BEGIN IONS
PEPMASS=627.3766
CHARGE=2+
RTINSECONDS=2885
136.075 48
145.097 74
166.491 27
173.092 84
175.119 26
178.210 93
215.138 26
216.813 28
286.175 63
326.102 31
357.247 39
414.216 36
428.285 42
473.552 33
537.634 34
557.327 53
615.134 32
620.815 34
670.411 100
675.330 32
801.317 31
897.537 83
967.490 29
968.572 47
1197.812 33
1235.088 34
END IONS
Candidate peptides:
  TALANIIEAPIK: 99%
Elemental formula: C57H100N14O17; Calculated monoisotopic mass: 1252.7391 Da; Mass error: -0.4 ppm; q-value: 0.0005; Observed mass: 1252.739 Da; Residues whose order the peaks leave open: T1-A2, N5-I6, P10-K12
Assigned peaks:
m/z 145.097: a2
m/z 173.092: b2
m/z 286.175: b3
m/z 357.247: y3
m/z 428.285: y4
m/z 557.327: y5
m/z 670.411: y6
m/z 897.537: y8
m/z 968.572: y9

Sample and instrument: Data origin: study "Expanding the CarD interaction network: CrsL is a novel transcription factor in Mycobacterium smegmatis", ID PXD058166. The specimen is from Mycolicibacterium smegmatis. Conditions of this sample: material: cells; genotype: CarD-FLAG; treatment: anhydrotetracycline induction; dose: 1 ng/mL anhydrotetracycline; time: stationary phase (24 h); medium: Middlebrook 7H9 with 0.2% glycerol and 0.05% Tween 80; extract: anti-FLAG immunoprecipitation eluate. The digestion used trypsin. Which instrument and fragmentation? Orbitrap Fusion Lumos and HCD.